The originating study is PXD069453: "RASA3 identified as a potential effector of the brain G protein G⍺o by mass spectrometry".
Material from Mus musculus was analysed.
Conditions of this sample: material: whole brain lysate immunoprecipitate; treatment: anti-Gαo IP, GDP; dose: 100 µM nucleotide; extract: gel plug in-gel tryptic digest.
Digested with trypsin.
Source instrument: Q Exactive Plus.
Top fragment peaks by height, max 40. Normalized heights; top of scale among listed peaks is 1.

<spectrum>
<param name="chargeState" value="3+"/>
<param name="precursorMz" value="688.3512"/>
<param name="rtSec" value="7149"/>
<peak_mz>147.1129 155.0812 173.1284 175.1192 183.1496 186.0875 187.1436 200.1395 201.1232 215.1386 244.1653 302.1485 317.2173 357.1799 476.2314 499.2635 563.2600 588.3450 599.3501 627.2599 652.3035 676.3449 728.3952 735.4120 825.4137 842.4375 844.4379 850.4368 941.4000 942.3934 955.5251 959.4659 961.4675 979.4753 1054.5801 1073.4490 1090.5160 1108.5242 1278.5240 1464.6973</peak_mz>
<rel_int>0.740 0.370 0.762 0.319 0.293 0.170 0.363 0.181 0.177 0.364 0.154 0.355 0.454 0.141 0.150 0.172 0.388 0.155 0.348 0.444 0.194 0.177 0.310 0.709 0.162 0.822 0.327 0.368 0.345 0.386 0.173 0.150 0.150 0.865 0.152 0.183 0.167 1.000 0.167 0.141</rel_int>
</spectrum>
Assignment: KAGTQIENIEEDFRDGLK
ID confidence: high
Chemical formula: C88H143N25O32
Theoretical neutral mass: 2062.0331 Da
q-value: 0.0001
Precursor neutral mass: 2062.032 Da
Annotation: 147.1129 = y1, 200.1395 = b2, 317.2173 = y3, 588.3450 = y5, 599.3501 = b6, 728.3952 = b7, 735.4120 = y6, 825.4137 = b8-NH3, 842.4375 = b8, 850.4368 = y7, 955.5251 = b9, 959.4659 = y17-NH3++, 961.4675 = y8-H2O, 979.4753 = y8, 1090.5160 = y9-H2O, 1108.5242 = y9, 1464.6973 = y12